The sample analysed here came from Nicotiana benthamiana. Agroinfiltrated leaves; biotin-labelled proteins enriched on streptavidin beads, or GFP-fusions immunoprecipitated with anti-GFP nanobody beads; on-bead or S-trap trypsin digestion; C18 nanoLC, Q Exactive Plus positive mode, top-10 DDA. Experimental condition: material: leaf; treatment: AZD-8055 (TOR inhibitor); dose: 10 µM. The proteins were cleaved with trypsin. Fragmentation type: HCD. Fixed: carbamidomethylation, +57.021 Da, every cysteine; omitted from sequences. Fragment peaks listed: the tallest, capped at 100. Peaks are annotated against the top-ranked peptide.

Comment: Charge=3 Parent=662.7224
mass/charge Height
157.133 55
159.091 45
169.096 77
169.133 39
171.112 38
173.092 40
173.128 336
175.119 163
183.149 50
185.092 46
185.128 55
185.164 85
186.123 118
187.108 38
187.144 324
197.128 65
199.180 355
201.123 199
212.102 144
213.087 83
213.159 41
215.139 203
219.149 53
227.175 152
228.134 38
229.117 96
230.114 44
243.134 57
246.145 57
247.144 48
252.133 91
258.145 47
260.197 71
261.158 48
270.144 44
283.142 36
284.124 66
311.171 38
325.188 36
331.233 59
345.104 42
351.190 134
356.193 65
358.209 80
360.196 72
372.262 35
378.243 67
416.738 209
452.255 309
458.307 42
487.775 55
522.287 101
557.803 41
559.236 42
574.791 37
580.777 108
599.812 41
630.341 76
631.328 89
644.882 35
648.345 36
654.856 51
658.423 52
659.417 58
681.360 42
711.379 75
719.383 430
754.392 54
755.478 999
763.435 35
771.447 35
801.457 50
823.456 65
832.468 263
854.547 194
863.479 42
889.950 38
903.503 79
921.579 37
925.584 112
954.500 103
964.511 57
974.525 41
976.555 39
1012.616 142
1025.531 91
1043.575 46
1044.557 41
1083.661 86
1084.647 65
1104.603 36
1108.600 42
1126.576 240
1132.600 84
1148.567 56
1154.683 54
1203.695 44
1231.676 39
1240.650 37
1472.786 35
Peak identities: 175.12 -> y1 +R | 458.31 -> y4 +VLA | 658.42 -> y6 +SL | 755.48 -> y7 +P | 378.24 -> y7(2+) | 854.55 -> y8 +V | 925.58 -> y9 +A | 1012.62 -> y10 +S | 1083.66 -> y11 +A | 1154.68 -> y12 +A | 648.35 -> b6 | 719.38 -> b7 +A | 360.20 -> b7(2+) | 832.47 -> b8 +I | 416.74 -> b8(2+) | 903.50 -> b9 +A | 452.26 -> b9(2+) | 487.78 -> b10(2+) +A | 1132.60 -> b12 +SA | 1231.68 -> b13 +V | 630.34 -> b6-H2O | 631.33 -> b6-NH3 | 351.19 -> b7-H2O(2+) | 1043.58 -> b11-H2O | 1044.56 -> b11-NH3 | 522.29 -> b11-H2O(2+) | 557.80 -> b12-H2O(2+) | 157.13 -> int. AI-CO | 169.13 -> int. VP-CO | 171.11 -> int. AV | 173.13 -> int. SL-CO | 185.09 -> int. PS | 185.13 -> int. AI | 185.16 -> int. LV-CO | 197.13 -> int. VP | 201.12 -> int. SL | 212.10 -> int. ASA-H2O | 213.16 -> int. LV | 230.11 -> int. ASA | 258.15 -> int. VAS
Leading candidate: RYAVASAIAASAVPSLVLAR (confidence 99%)
Formula: C89H152N26O25 | Precursor error: +1.6 ppm | Cleavages seen: 11 of 19 | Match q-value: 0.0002 | Measured neutral mass: 1985.145 Da